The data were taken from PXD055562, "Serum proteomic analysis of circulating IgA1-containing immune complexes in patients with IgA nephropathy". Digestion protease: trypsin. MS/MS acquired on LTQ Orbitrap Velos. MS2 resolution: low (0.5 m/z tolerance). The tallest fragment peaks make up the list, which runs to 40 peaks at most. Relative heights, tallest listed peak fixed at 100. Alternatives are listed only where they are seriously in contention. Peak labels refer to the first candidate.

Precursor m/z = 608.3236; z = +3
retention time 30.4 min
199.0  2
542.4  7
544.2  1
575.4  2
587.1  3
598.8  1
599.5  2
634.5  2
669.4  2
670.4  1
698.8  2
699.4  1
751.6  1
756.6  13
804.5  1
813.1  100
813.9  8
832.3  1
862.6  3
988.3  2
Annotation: 756.6 is y13++, 813.1 is y14++, 542.4 is y14+++, 862.6 is y15++, 199.0 is b2
Leading candidate: VVLDENDNVLHSELVK
Conf.: 0.90
Modified residues: none
Elemental formula: C79H131N21O28
Calculated mass: 1821.9472 Da
Precursor mass error: +0.9 ppm
Explained intensity: 80%
Backbone bonds with an ion: 3 of 15
Cleavage: one end was not made by the enzyme
Stretches of unproven order: D4-K16